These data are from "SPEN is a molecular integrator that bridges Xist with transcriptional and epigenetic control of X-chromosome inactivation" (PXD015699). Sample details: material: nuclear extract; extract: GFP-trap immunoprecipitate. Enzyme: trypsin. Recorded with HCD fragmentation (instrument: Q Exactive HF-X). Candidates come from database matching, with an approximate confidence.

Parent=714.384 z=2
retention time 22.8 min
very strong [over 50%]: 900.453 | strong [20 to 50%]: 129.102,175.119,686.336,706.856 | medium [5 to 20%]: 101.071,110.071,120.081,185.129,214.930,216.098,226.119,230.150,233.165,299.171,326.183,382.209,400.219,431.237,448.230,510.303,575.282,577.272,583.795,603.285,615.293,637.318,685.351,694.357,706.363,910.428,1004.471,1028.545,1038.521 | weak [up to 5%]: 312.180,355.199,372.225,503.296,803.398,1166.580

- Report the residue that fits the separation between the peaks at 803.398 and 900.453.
  The peaks are 97.055 apart, matching proline (P) with residue mass 97.053.

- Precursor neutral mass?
  From (m/z − 1.00728) × 2 we get 1426.753 Da.

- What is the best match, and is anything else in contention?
  1. LANTKPTVGDGQAR - very strong, 99%

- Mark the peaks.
  m/z 900.453: y9
m/z 175.119: y1
m/z 431.237: y4
m/z 400.219: b4
m/z 230.150: internal TK
m/z 299.171: b3
m/z 216.098: internal NT
m/z 185.129: b2
m/z 603.285: y6
m/z 1028.545: y10
m/z 101.071: imm. Q
m/z 382.209: b4-H2O
m/z 510.303: b5-H2O
m/z 355.199: b7-NH3++
m/z 803.398: y8
m/z 372.225: a4

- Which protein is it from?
  Poly(ADP-ribose) glycohydrolase (Parg, O88622), residues 214 to 227.

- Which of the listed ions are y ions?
  y1, y4, y6, y8, y9 and y10.